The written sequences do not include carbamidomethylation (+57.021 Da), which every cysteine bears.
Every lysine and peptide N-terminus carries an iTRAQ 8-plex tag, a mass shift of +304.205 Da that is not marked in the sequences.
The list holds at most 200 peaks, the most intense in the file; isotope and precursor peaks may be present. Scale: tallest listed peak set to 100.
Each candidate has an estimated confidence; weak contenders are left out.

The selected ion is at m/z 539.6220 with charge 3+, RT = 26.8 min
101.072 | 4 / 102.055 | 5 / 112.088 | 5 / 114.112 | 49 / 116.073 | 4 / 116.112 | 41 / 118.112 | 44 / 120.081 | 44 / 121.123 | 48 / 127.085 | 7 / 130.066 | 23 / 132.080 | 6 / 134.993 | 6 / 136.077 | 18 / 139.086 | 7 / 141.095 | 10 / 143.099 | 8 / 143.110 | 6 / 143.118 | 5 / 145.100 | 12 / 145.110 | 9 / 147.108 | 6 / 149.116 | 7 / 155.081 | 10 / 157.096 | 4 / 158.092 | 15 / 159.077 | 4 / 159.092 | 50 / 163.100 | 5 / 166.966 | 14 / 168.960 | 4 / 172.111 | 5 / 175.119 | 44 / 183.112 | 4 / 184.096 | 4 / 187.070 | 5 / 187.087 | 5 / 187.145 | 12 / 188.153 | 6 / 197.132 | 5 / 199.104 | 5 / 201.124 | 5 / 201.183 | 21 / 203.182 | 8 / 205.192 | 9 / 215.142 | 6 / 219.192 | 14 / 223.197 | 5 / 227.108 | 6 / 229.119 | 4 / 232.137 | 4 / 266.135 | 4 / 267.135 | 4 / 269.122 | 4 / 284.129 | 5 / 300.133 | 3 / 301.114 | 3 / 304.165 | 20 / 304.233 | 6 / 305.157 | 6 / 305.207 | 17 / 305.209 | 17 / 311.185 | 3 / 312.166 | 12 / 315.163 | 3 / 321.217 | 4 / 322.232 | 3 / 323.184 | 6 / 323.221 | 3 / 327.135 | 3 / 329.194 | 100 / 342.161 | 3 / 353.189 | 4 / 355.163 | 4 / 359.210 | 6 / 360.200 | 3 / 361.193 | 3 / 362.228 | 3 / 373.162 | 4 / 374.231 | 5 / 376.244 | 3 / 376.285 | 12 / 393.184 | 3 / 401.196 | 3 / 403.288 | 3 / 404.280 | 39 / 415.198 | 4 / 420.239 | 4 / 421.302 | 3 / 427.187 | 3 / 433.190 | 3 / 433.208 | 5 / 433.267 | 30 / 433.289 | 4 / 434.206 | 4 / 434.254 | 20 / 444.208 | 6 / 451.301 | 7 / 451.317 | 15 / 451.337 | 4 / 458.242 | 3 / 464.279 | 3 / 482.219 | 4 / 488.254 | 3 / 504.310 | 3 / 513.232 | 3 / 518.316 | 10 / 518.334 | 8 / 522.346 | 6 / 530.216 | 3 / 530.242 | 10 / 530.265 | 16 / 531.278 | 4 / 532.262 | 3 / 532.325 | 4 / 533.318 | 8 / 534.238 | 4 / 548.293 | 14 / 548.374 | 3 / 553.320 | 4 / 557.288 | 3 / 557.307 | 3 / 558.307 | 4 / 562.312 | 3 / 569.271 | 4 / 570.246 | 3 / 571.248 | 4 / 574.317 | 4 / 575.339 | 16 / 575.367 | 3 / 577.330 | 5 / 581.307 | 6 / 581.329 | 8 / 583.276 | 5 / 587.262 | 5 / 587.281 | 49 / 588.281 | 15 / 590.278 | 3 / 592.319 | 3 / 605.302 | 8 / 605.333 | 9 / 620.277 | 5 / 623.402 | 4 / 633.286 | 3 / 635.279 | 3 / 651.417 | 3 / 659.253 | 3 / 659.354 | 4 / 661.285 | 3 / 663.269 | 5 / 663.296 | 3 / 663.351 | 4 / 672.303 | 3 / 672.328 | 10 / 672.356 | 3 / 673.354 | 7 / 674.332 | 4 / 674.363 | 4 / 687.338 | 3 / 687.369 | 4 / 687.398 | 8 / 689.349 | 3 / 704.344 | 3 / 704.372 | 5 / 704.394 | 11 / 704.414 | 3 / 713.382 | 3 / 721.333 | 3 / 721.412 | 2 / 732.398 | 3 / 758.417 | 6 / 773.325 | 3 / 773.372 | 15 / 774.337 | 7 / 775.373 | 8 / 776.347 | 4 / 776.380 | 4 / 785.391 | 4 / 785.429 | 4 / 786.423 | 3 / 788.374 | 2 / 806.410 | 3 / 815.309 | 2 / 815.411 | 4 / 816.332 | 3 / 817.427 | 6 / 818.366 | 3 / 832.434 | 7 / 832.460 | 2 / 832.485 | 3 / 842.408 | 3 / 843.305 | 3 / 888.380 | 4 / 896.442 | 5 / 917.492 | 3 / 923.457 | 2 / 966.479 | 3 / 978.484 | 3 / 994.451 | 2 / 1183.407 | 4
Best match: VNGEQLDLDPGR [99%]
Modifications: only the fixed ones
Formula: C61[13C]7H113N20[15N]O24
Intensity explained: 32%
Protein's organism: Felis catus
Order not fixed by the main ion series: L8-D9
Matched peaks: 175.119 y1+, 232.137 y2+, 329.194 y3+, 557.307 y5+, 672.328 y6+, 785.429 y7+, 404.280 b1+, 518.316 b2+, 575.339 b3+, 704.394 b4+, 832.434 b5+, 158.092 y1-NH3+, 312.166 y3-NH3+, 427.187 y4-NH3+, 896.442 y8-NH3+, 558.307 b3-NH3+, 687.369 b4-NH3+, 815.411 b5-NH3+, 376.285 a1+, 301.114 int. NGE, 102.055 immonium E, 112.088 immonium R-NH3, 305.209 intact tag, 114.112 reporter, 116.112 reporter, 118.112 reporter, 121.123 reporter

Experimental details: Sample organism: Felis catus. Sample details: time: 7 days post-infection. The proteins were cleaved with trypsin. Spectra were acquired on TripleTOF 5600.